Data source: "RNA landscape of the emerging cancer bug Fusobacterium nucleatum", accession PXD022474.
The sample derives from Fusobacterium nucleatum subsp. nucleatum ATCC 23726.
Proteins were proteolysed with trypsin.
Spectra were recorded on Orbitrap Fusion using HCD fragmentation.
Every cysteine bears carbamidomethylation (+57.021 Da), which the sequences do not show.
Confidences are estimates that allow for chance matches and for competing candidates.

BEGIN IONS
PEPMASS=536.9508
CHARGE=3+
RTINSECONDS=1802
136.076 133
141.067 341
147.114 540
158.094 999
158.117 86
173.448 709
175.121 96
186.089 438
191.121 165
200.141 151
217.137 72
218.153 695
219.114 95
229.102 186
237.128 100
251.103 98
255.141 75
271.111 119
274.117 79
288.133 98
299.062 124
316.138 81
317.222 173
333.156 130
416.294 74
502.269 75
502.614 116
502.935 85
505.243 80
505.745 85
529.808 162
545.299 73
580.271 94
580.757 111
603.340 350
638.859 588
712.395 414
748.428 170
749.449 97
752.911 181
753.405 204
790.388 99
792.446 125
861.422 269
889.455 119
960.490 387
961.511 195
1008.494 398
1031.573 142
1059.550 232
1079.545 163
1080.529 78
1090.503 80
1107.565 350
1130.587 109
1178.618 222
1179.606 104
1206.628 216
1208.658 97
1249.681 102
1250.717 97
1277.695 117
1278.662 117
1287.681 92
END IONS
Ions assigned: 147.114 [y1], 218.153 [y2], 317.222 [y3], 416.294 [y4], 529.808 [y9++], 603.340 [y10++], 638.859 [y11++], 712.395 [y12++], 186.089 [b2], 333.156 [b3], 200.141 [y2-H2O], 316.138 [b3-NH3], 158.094 [a2]
Match: NAFAFLRDEEVVAK
Est. probability: 0.99
Modified residues: none
Molecular formula: C73H113N19O22
Calculated mass: 1607.8308 Da
Precursor error: -0.1 ppm
Share of listed intensity explained: 38%
Backbone bonds with an ion: 8 of 13
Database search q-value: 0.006
Protein match: Large ribosomal subunit protein bL17 (rplQ, Q8RE45)
Residues: 65-78
Observed mass: 1607.831 Da